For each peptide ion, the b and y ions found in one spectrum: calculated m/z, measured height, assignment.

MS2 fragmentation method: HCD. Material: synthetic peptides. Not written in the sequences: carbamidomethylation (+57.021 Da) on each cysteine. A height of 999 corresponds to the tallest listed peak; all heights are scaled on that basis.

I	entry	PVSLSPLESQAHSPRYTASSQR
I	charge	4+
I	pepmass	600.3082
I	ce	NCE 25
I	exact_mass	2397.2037
m/z (Th)|Rel. Int.|annotation
175.1190|15|y1
197.1284|242|b2
284.1605|74|b3
397.2445|19|b4
430.5497|9|y11(3+)
454.2287|11|y12(3+)
484.2766|56|b5
496.9149|7|y13(3+)
525.9256|36|y14(3+)
533.2755|22|y9(2+)
568.9398|12|y15(3+)
576.7914|55|y10(2+)
581.3293|10|b6
606.6345|8|y16(3+)
623.8250|13|b12(2+)
638.9854|461|y17(3+)
645.3209|112|y11(2+)
667.9961|396|y18(3+)
680.8395|67|y12(2+)
694.4134|11|b7
705.6908|88|y19(3+)
734.7014|999|y20(3+)
744.8688|32|y13(2+)
767.7242|180|y21(3+)
788.3848|120|y14(2+)
823.4560|22|b8
852.9061|76|y15(2+)
909.4481|23|y16(2+)
957.9745|142|y17(2+)
1001.4905|61|y18(2+)
1058.0325|7|y19(2+)

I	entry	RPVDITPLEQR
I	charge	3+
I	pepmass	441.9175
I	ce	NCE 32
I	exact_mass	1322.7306
m/z (Th)|Rel. Int.|annotation
175.1190|78|y1
234.6319|15|b4(2+)
254.1611|19|b2
273.1557|3|y4(2+)
291.1739|7|b5(2+)
303.1775|203|y2
321.6821|297|y5(2+)
341.6978|77|b6(2+)
353.2296|30|b3
372.2060|11|y6(2+)
390.2242|2|b7(2+)
432.2201|233|y3
468.2565|999|b4
486.2614|7|y8(2+)
545.3042|315|y4
575.3168|2|b10(2+)
581.3406|493|b5
642.3569|928|y5
682.3882|149|b6
743.4046|25|y6

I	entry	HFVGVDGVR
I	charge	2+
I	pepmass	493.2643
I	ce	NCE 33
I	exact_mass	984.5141
m/z (Th)|Rel. Int.|annotation
175.1190|358|y1
285.1346|882|b2
328.1635|22|b6(2+)
331.2088|496|y3
351.2007|26|y7(2+)
384.2030|128|b3
441.2245|50|b4
446.2358|71|y4
540.2929|53|b5
545.3042|70|y5
602.3256|470|y6
655.3198|94|b6
701.3940|999|y7
712.3413|35|b7
848.4625|639|y8

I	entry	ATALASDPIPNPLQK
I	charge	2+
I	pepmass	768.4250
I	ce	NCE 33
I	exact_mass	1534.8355
m/z (Th)|Rel. Int.|annotation
147.1128|313|y1
173.0921|200|b2
244.1292|271|b3
275.1714|87|y2
357.2133|233|b4
428.2504|135|b5
485.3082|275|y4
515.2824|114|b6
630.3093|133|b7
696.4039|741|y6
840.4462|201|b9
906.5407|999|y8
1021.5677|155|y9
1108.5997|414|y10
1179.6368|366|y11